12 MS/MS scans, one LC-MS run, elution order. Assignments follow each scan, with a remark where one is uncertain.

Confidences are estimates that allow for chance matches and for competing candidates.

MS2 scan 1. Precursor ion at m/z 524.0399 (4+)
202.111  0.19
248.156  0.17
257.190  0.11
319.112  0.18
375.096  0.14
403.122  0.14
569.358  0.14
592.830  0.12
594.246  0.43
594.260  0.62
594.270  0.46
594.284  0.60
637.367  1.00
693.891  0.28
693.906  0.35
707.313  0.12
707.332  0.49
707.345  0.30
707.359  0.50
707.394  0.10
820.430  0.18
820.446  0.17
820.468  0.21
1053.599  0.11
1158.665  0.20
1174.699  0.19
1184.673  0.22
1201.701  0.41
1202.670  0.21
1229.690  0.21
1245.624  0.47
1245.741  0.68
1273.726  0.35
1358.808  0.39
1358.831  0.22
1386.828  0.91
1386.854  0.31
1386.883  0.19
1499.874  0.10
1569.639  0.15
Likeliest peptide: IHGGRDAPDLLKIITEPFT - 40%; else DIDSYLLEKSRVIFQLPG - 20%; else another sequence or form - 40%
What each peak is under the best match:
b12²⁺: 637.367
b13: 1386.828
b7: 707.359
y5: 594.270
a13: 1358.808
b12: 1273.726
b13²⁺: 693.891
y10: 1174.699
y7: 820.446
b14: 1499.874

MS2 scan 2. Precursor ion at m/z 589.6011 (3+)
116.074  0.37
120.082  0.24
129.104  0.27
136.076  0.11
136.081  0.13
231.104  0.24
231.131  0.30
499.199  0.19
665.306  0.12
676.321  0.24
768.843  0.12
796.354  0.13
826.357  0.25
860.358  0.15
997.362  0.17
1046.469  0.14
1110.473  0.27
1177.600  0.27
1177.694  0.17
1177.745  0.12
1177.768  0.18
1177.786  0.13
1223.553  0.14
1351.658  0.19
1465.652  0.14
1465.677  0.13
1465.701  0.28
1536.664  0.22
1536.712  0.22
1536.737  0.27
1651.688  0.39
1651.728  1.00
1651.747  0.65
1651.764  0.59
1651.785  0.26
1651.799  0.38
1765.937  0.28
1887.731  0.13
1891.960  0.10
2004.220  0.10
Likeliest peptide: MTEDHVM(+15.99)HLLQNADP - 60%; else M(+15.99)TEDHVMHLLQNADP - 40%
What each peak is under the best match:
b14: 1651.728
y1: 116.074
b9: 1110.473
b14²⁺: 826.357
b11²⁺: 676.321
y2: 231.104
b13: 1536.712
b8²⁺: 499.199
b11: 1351.658
b8: 997.362
b7: 860.358
b9-CH4SO: 1046.469
b10: 1223.553
b12: 1465.652
b13²⁺: 768.843

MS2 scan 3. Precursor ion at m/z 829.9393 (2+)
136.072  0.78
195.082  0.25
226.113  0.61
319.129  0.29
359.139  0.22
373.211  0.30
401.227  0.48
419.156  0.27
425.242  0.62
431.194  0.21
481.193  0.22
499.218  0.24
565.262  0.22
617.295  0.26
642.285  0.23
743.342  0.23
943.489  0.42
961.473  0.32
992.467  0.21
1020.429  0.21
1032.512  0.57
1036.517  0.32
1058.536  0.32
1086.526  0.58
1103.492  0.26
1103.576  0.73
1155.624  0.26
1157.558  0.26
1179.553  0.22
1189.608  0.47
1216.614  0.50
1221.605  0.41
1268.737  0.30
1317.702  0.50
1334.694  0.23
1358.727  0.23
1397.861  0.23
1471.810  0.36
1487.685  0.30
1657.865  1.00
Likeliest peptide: LVETIAATAREIEEN - 99%
Theoretical neutral mass: 1657.8523 Da
What each peak is:
b4-H2O: 425.242
y10-NH3: 1086.526
y9: 1032.512
y12: 1317.702
y11: 1216.614
y8-H2O: 943.489
y8: 961.473
b12: 1268.737
y10: 1103.492
b11: 1155.624

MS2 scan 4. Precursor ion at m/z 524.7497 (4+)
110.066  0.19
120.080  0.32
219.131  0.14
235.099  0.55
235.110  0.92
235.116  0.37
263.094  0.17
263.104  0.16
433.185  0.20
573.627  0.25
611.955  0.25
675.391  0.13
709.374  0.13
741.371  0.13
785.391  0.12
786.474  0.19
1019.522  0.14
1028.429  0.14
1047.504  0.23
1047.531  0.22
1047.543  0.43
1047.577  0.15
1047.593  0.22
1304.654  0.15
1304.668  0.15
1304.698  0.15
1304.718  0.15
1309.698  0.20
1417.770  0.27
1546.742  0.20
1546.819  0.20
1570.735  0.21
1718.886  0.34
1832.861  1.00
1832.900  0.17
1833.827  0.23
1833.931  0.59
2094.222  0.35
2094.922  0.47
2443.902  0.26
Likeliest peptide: DFDGDEIFHVDMAKKETV - 90%
Theoretical neutral mass: 2094.9568 Da
What each peak is:
a2: 235.110
y15: 1718.886
F immonium: 120.080
y12: 1417.770
y16³⁺: 611.955
y15³⁺: 573.627
y16: 1833.827
y13: 1546.819
b2: 263.104
y11: 1304.668
y2: 219.131
y12²⁺: 709.374
y6: 675.391

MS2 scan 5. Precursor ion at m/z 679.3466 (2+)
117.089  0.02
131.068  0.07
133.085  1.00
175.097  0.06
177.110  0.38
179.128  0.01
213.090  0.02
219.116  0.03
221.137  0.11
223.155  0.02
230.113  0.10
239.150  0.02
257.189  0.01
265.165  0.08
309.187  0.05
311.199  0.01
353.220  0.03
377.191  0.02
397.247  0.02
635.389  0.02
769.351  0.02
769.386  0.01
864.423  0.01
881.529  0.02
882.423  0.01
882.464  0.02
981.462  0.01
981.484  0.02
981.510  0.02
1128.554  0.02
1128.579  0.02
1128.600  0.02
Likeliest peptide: TDHGSTGILVFPN - 90%
Theoretical neutral mass: 1356.6674 Da
What each peak is:
y2: 230.113
b11: 1128.579
y2-NH3: 213.090
b8: 769.351
y3: 377.191
b10: 981.510
b9: 882.423
b9-H2O: 864.423

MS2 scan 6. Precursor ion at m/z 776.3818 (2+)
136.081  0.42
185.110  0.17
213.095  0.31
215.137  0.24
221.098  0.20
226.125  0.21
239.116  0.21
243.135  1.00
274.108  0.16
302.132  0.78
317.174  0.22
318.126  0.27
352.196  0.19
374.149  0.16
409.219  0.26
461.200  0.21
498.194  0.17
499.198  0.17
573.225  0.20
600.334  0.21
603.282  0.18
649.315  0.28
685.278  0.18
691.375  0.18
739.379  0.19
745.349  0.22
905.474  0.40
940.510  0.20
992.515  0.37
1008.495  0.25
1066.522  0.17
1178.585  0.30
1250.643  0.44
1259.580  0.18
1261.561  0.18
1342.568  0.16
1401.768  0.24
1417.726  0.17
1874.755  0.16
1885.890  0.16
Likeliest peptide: IEMWSYAAKVAPAD - 90%
Theoretical neutral mass: 1550.7439 Da
What each peak is:
b2: 243.135
y3: 302.132
b11: 1250.643
y9: 905.474
y10: 992.515
y11: 1178.585
a2: 215.137
y6: 600.334

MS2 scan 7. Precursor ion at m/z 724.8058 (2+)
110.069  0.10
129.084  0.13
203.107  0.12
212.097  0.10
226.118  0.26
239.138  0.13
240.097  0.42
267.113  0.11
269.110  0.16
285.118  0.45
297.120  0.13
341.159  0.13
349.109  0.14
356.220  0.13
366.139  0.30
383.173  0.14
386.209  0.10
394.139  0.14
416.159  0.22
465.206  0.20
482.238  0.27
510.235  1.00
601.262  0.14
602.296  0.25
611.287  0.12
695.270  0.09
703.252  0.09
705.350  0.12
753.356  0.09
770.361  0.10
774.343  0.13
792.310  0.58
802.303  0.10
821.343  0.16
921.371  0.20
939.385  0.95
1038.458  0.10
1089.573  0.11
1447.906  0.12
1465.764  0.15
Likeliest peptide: (-17.03)-QQGNVFSCSVMHE - 99%
Theoretical neutral mass: 1447.5860 Da
What each peak is:
b5: 510.235
y8: 939.385
y7: 792.310
y2: 285.118
b2: 240.097
a5: 482.238
y3: 416.159
y8-H2O: 921.371
MH internal: 269.110
b4-NH3: 394.139
b3: 297.120
y2-H2O: 267.113
y9: 1038.458
a2: 212.097
H immonium: 110.069

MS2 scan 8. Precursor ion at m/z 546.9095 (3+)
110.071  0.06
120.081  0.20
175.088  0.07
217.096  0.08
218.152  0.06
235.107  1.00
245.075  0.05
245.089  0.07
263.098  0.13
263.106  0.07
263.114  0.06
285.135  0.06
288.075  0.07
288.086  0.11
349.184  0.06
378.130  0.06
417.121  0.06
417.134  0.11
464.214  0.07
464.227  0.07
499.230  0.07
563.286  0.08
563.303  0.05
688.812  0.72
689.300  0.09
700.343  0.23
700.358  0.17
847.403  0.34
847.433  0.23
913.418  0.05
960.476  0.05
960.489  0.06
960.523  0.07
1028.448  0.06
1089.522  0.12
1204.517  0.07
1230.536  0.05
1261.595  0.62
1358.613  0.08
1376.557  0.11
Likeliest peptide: DFDGDEIFHVDMAK - 99%
Theoretical neutral mass: 1637.7032 Da
What each peak is:
a2: 235.107
y12²⁺: 688.812
y11: 1261.595
y7: 847.403
y6: 700.343
F immonium: 120.081
y9: 1089.522
DGD internal: 288.086
b4-H2O: 417.134
y12-H2O: 1358.613
y5: 563.286
y4: 464.214
b2: 263.106
FHVD internal: 499.230
b2-H2O: 245.089
y8: 960.489
H immonium: 110.071
y3: 349.184
y2: 218.152
FH internal: 285.135
b3: 378.130
DGDE internal: 417.121
DE internal: 245.075

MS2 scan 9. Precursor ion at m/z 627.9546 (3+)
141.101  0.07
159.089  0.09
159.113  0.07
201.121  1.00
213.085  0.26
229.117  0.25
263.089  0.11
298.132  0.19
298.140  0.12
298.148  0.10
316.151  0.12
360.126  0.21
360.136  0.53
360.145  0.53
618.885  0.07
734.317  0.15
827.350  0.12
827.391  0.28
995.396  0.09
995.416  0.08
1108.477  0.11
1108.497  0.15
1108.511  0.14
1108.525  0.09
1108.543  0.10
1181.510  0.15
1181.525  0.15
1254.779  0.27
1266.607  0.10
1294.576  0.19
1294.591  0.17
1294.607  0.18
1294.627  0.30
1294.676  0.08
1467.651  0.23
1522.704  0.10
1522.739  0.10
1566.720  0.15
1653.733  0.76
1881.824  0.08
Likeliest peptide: DLSVWDYAHQHGIPDE - 90%
Theoretical neutral mass: 1880.8329 Da
What each peak is:
a2: 201.121
y14: 1653.733
y3: 360.136
PD internal: 213.085
b2: 229.117
y12: 1467.651
y12²⁺: 734.317
y13: 1566.720
y14²⁺: 827.350
b3-H2O: 298.140
b3: 316.151
y2: 263.089
b13: 1522.704
W immonium: 159.089
p: 1881.824

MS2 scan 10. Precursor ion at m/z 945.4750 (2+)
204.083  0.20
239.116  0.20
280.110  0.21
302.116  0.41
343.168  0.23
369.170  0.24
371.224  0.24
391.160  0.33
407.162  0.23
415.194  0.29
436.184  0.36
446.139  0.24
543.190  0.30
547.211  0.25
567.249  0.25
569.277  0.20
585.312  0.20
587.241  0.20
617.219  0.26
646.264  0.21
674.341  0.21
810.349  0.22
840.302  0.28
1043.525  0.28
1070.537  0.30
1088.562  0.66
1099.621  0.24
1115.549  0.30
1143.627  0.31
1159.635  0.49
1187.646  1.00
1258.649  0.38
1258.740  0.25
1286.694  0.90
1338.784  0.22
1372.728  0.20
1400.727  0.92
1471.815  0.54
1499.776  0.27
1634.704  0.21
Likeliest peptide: DWIVDRTTTVVNVEGDA - 90%
Theoretical neutral mass: 1888.9167 Da
What each peak is:
b10: 1187.646
b12: 1400.727
b11: 1286.694
b9: 1088.562
a13: 1471.815
a10: 1159.635
b2: 302.116
y4: 391.160
b9-H2O: 1070.537
b3: 415.194
b13: 1499.776
NVE internal: 343.168
b10-H2O²⁺: 585.312
y6-NH3: 587.241
a12: 1372.728

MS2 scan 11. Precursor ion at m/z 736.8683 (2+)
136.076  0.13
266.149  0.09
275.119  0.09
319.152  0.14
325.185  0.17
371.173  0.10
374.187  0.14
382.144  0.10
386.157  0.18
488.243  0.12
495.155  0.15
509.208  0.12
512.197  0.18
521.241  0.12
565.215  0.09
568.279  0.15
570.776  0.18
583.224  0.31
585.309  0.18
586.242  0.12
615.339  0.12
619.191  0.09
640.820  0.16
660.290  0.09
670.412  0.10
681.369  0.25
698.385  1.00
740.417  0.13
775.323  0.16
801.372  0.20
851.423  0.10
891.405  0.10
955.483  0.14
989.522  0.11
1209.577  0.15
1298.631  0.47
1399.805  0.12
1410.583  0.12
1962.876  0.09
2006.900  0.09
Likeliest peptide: NPLPYIPGCQGSAVG - 90%
Theoretical neutral mass: 1471.7129 Da
What each peak is:
b6: 698.385
b13: 1298.631
b6-NH3: 681.369
b5: 585.309
b3: 325.185
y9: 775.323
b5-NH3: 568.279
b12-H2O: 1209.577
b9: 955.483
Y immonium: 136.076
IPGC internal: 371.173
y8-H2O: 660.290

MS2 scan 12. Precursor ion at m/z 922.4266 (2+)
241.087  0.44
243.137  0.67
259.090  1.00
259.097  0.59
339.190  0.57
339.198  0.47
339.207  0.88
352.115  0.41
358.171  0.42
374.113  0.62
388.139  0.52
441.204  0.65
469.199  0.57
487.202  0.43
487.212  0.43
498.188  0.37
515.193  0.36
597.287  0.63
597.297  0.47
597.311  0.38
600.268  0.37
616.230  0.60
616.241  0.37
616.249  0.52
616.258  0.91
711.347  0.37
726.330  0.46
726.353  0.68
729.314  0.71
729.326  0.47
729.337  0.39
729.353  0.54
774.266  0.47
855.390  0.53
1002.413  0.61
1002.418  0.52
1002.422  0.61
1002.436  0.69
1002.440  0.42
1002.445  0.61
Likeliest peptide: EEDIEIIPIQEEEEE - 90%
Theoretical neutral mass: 1842.8258 Da
What each peak is:
b2: 259.090
PIQEE internal: 597.287
b3: 374.113
y8: 1002.422
b4-H2O: 469.199
b5: 616.249
y3-H2O: 388.139
PIQ internal: 339.198
y6-H2O: 774.266
b6: 729.326
PIQEEE internal: 726.330
b4: 487.202

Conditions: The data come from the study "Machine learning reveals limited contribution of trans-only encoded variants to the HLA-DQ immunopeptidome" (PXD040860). The material is from Homo sapiens. Sample details: run type: fraction series; strain: IHW09075; material: HLA-homozygous B lymphoblastoid cells; medium: RPMI with 15% fetal bovine serum and sodium pyruvate; extract: HLA-DQ-bound peptides (SPVL3 antibody affinity eluate); fraction: RP-HPLC fraction 22. Enzyme: none (no digestion step). The mass spectrometer used for acquisition was TripleTOF 5600.